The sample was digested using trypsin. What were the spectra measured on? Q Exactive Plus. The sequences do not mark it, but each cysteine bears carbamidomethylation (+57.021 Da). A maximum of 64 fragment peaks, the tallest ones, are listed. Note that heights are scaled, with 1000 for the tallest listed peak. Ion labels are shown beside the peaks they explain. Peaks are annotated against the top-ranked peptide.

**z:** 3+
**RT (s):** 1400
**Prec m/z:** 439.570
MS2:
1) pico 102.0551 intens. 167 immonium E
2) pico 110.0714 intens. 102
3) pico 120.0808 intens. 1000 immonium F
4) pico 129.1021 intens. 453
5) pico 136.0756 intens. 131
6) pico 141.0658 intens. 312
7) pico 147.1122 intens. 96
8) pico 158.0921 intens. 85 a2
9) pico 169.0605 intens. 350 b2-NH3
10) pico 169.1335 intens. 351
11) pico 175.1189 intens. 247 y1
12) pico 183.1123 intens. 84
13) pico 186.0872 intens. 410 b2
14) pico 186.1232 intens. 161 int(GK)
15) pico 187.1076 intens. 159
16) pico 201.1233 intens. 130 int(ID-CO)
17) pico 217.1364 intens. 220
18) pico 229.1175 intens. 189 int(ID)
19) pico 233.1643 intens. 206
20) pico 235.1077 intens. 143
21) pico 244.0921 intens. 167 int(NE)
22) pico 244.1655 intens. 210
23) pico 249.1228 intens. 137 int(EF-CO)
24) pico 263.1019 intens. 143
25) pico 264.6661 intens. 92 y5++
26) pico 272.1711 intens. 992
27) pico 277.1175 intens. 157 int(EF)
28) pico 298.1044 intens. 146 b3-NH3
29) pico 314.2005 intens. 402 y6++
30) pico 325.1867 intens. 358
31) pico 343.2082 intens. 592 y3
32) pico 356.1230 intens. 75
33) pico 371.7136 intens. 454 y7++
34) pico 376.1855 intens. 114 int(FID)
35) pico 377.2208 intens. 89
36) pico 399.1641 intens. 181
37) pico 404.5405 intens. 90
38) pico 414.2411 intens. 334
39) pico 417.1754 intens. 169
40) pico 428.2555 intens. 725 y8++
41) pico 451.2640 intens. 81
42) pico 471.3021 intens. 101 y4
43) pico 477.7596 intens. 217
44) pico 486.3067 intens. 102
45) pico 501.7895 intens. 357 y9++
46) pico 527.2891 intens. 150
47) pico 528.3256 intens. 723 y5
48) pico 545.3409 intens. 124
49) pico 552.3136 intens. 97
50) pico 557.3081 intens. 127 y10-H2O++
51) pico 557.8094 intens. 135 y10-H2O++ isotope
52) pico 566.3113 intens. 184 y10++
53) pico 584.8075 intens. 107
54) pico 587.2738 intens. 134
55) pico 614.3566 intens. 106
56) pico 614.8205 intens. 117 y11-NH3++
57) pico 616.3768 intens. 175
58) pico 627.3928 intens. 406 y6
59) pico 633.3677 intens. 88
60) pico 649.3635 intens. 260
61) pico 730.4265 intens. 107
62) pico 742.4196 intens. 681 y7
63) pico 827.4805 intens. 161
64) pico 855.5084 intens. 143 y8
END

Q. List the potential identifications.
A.
- ANEFIDVGKPAR - almost certain